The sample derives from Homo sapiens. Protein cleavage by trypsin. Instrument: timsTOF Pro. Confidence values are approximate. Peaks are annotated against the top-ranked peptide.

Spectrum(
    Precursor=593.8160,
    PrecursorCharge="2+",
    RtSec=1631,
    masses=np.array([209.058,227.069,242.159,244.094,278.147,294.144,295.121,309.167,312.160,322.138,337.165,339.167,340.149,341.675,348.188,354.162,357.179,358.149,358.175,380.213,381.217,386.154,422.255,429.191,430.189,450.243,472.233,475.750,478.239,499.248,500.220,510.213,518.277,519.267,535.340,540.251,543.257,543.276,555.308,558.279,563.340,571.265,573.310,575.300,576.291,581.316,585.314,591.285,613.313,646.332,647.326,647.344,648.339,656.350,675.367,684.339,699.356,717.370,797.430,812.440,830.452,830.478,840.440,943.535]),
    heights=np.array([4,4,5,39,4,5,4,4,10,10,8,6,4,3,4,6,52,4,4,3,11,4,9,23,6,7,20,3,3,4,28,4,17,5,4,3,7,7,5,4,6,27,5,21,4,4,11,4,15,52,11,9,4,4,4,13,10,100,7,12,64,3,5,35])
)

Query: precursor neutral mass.
That works out to 1185.617 Da: (m/z − 1.00728) × 2.

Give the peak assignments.
- b2-17, 227.07
- b2, 244.09
- int. AAGH, 337.17
- b3-18, 339.17
- b3-17, 340.15
- b3, 357.18
- y3, 381.22
- int. AGHY, 429.19
- y4, 518.28
- y5, 575.30
- y6, 646.33
- y7, 717.37
- y8, 830.45
- y9, 943.54

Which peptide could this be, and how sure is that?
DQLIAAGHYAK (0.99)

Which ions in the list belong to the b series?
b2 and b3.